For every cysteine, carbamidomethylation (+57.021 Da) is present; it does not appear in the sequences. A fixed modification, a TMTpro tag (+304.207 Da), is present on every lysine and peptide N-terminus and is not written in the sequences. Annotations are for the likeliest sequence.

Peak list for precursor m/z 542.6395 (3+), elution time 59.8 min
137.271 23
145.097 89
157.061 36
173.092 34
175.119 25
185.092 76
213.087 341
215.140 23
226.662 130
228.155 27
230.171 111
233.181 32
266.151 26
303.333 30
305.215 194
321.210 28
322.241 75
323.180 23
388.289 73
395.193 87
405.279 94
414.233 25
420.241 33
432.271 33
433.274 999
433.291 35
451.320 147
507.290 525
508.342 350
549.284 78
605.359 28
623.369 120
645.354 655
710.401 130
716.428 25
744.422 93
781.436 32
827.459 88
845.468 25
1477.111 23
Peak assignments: 451.320 -> y1 +K, 508.342 -> y2 +G, 623.369 -> y3 +D, 710.401 -> y4 +S, 781.436 -> y5 +A, 433.274 -> b1 +Q, 645.354 -> b3 +PD, 744.422 -> b4 +V, 845.468 -> b5 +T, 605.359 -> y3-H2O, 827.459 -> b5-H2O, 405.279 -> a1, 716.428 -> a4, 145.097 -> internal TA-CO, 173.092 -> internal TA, 185.092 -> internal PD-CO, 213.087 -> internal PD, 305.215 -> intact tag
Assignment: QPDVTASDGK
Estimated confidence: 99%
Mods: only the fixed ones | Elemental formula: C57[13C]14H118N14[15N]4O24 | Mass error: +3.0 ppm | Bond coverage: 8 of 9 | Species: Rattus norvegicus | Measured neutral mass: 1624.897 Da | Residues whose order the peaks leave open: P2-D3

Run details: Taxon: Rattus norvegicus. Conditions of this sample: material: whole brain. Proteins were cut into peptides with trypsin. Setup: Orbitrap Fusion, HCD.